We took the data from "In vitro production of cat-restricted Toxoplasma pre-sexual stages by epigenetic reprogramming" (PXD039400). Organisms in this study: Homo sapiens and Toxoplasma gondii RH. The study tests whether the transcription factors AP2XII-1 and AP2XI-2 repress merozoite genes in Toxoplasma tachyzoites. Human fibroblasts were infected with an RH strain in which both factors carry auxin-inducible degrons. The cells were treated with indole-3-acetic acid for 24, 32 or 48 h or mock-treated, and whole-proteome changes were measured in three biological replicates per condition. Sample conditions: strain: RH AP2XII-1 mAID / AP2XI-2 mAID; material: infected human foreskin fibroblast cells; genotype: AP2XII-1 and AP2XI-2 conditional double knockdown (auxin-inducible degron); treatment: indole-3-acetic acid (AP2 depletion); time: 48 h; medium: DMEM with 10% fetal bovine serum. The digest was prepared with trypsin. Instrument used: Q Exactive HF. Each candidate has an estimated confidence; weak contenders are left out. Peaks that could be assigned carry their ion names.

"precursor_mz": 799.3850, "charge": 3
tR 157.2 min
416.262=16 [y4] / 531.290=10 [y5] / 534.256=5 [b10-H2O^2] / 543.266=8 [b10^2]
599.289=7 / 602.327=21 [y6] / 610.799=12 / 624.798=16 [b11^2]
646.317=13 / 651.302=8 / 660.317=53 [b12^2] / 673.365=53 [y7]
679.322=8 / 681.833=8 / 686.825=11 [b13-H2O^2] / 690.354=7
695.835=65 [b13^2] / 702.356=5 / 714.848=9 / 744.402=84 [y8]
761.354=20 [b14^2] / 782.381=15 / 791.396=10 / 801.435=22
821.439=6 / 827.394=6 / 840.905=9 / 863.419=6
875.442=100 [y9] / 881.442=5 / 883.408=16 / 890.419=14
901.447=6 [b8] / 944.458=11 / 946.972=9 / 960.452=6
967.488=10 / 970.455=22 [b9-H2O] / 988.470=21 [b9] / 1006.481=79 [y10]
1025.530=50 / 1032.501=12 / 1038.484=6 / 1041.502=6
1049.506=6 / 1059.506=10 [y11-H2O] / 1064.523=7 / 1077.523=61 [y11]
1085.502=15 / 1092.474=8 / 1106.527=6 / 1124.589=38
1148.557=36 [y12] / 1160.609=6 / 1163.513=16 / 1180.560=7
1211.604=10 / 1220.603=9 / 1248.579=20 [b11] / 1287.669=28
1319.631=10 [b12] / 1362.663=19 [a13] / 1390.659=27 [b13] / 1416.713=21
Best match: VKADRDESSPYAAMMAAADVAAR (0.99)
Calculated monoisotopic mass: 2395.1260 Da
Taxon: Toxoplasma gondii
Neutral mass: 2395.133 Da